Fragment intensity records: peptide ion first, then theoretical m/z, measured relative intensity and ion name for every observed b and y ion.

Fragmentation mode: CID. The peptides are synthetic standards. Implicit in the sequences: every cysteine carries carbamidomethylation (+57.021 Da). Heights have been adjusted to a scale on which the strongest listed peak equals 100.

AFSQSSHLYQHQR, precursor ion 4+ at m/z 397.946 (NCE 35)
147.4170	1 [y3 3+]
152.0924	1 [y2 2+]
175.1190	1 [y1]
219.1128	9 [b2]
244.4576	1 [y5 3+]
282.1523	1 [y6 3+]
303.1775	1 [y2]
306.1448	1 [b3]
327.8386	1 [y7 3+]
356.8493	1 [y8 3+]
366.1828	1 [y5 2+]
373.1668	1 [b7 2+]
385.8600	2 [y9 3+]
422.7249	3 [y6 2+]
428.5462	1 [y10 3+]
429.5353	1 [b11 3+]
429.7089	1 [b8 2+]
434.2034	1 [b4]
440.2365	2 [y3]
457.5569	100 [y11 3+]
491.2543	1 [y7 2+]
506.5797	8 [y12 3+]
521.2354	1 [b5]
534.7703	1 [y8 2+]
568.2950	1 [y4]
575.2698	1 [b10 2+]
578.2863	6 [y9 2+]
608.2675	1 [b6]
642.3156	1 [y10 2+]
643.7993	1 [b11 2+]
685.8316	1 [y11 2+]
731.3583	1 [y5]
844.4424	1 [y6]

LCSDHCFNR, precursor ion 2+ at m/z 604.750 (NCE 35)
175.1190	1 [y1]
274.1220	9 [b2]
289.1619	2 [y2]
298.6341	1 [y4 2+]
361.1540	4 [b3]
367.1636	6 [y5 2+]
387.1389	1 [b6 2+]
436.2303	7 [y3]
460.6731	1 [b7 2+]
468.1931	12 [y7 2+]
476.1810	11 [b4]
517.6946	1 [b8 2+]
548.2084	34 [y8 2+]
596.2609	100 [y4]
613.2399	7 [b5]
733.3198	28 [y5]
773.2705	5 [b6]
848.3468	7 [y6]
920.3389	5 [b7]
935.3788	31 [y7]
1034.3818	7 [b8]
1095.4094	1 [y8]

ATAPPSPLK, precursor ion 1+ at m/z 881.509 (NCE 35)
260.1969	1 [y2]
341.1819	1 [b4]
357.2496	10 [y3]
438.2347	1 [b5]
444.2816	3 [y4]
525.2667	3 [b6]
541.3344	6 [y5]
622.3195	1 [b7]
638.3872	100 [y6]
709.4243	16 [y7]
735.4036	6 [b8]
810.4720	1 [y8]

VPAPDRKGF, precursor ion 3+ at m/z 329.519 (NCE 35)
166.0863	1 [y1]
197.1284	1 [b2]
223.1077	1 [y2]
254.1555	9 [y4 2+]
268.1656	1 [b3]
311.6690	1 [y5 2+]
318.6768	1 [b6 2+]
351.2027	1 [y3]
360.1954	3 [y6 2+]
365.2183	1 [b4]
395.7140	11 [y7 2+]
411.2350	1 [b8 2+]
444.2403	100 [y8 2+]
480.2453	3 [b5]
507.3038	1 [y4]
622.3307	1 [y5]
719.3835	1 [y6]

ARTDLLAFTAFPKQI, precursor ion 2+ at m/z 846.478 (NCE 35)
260.1605	2 [y2]
329.1932	1 [b3]
371.2163	1 [b7 2+]
388.2554	2 [y3]
444.2201	7 [b4]
485.3082	23 [y4]
495.2744	1 [b9 2+]
530.7929	1 [b10 2+]
557.3042	2 [b5]
604.3271	1 [b11 2+]
632.3766	8 [y5]
670.3882	7 [b6]
682.3846	1 [y12 2+]
703.4138	5 [y6]
716.9010	2 [b13 2+]
732.9085	1 [y13 2+]
741.4254	10 [b7]
780.9303	53 [b14 2+]
804.4614	7 [y7]
888.4938	13 [b8]
951.5298	4 [y8]
989.5414	6 [b9]
1022.5670	4 [y9]
1060.5786	21 [b10]
1135.6510	2 [y10]
1207.6470	100 [b11]
1248.7351	6 [y11]
1304.6997	1 [b12]
1363.7620	1 [y12]
1432.7947	12 [b13]
1464.8097	1 [y13]

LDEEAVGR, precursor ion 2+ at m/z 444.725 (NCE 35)
175.1190	2 [y1]
229.1183	50 [b2]
232.1404	46 [y2]
330.6692	10 [y6 2+]
331.2088	38 [y3]
358.1609	17 [b3]
388.1827	2 [y7 2+]
402.2459	51 [y4]
487.2035	19 [b4]
531.2885	37 [y5]
558.2406	14 [b5]
657.3090	17 [b6]
660.3311	100 [y6]
714.3304	2 [b7]
775.3581	21 [y7]

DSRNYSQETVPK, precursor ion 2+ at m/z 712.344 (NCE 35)
203.0663	1 [b2]
244.1656	30 [y2]
343.2340	2 [y3]
351.1951	1 [y6 2+]
359.1674	1 [b3]
362.1565	1 [b6 2+]
394.7111	1 [y7 2+]
426.1858	1 [b7 2+]
444.2816	6 [y4]
473.2103	2 [b4]
490.7070	1 [b8 2+]
533.2642	2 [y9 2+]
541.2309	3 [b9 2+]
573.3243	3 [y5]
611.3148	1 [y10 2+]
636.2736	3 [b5]
639.2914	1 [b11 2+]
654.8307	100 [y11 2+]
701.3828	1 [y6]
723.3057	2 [b6]
788.4149	2 [y7]
851.3642	4 [b7]
951.4782	1 [y8]
980.4068	13 [b8]
1065.5211	16 [y9]
1081.4545	9 [b9]
1180.5229	100 [b10]
1221.6222	1 [y10]
1277.5757	1 [b11]
1308.6543	1 [y11]